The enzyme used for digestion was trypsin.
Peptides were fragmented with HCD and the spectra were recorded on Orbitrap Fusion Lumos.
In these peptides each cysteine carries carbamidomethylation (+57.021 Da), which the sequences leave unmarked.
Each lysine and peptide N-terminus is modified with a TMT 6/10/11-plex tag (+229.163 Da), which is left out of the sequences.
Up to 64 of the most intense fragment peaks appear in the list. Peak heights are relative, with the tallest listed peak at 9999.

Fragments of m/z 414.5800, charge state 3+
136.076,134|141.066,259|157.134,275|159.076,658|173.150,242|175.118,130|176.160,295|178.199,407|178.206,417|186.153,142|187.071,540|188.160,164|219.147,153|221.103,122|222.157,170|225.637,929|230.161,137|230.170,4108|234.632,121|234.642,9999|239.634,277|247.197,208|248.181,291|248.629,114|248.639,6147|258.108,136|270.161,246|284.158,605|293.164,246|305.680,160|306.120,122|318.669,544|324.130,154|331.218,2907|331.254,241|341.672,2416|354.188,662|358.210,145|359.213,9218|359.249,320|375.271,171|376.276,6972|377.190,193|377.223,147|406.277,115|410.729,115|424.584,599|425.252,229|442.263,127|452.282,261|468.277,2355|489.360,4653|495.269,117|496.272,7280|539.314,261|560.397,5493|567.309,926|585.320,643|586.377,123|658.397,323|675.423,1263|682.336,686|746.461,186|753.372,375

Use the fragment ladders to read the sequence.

Precursor m/z 414.5800 at 3+ works out to 1240.718 Da neutral mass.

Series: y; read from: C-terminus; start: water plus a proton (19.018):
y1 376.276: +357.258 = K(+229.16)
y2 489.360: +113.084 = L/I
y3 560.397: +71.037 = A
y4 675.423: +115.026 = tentatively D
y5 746.461: +71.038 = A
From the final y ion to the whole peptide (MH+): 495.26 = a gap that could be E + H, after taking off the terminal +229.16

With a proton (1.007) as the starting point, the b ladder from the N-terminus reads:
b1 359.213: +358.206 = E with the terminal +229.16
b2 496.272: +137.059 = H
b3 567.309: +71.037 = A
b4 682.336: +115.027 = tentatively D
b5 753.372: +71.036 = A
What remains between the final b ion and the whole peptide (MH+, less water)? 470.34 = a gap that could be K(+229.16) + L/I

The steps fix EHA[gap 115.027]ALK, where a mass stands for residues that they leave open. Each L may be isoleucine.

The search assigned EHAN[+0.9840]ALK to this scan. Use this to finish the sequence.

115.027 = N[+0.9840] (calculated 115.027)
The peptide's calculated mass is 1240.718 Da.

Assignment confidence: 0.99
Assigned peaks: 359.213 -> b1; 496.272 -> b2; 376.276 -> y1; 248.639 -> b2++; 560.397 -> y3; 489.360 -> y2; 230.170 -> cleaved tag; 331.218 -> a1; 341.672 -> b4++; 468.277 -> a2; 675.423 -> y4; 567.309 -> b3; 682.336 -> b4; 159.076 -> AN[+0.9840]-CO internal; 284.158 -> b3++; 187.071 -> AN[+0.9840] internal; 753.372 -> b5; 658.397 -> y4-NH3; 359.249 -> y1-NH3; 239.634 -> b2-H2O++; 539.314 -> a3; 377.190 -> b5++; 746.461 -> y5; 324.130 -> HAN[+0.9840] internal; 258.108 -> AN[+0.9840]A internal; 442.263 -> y6++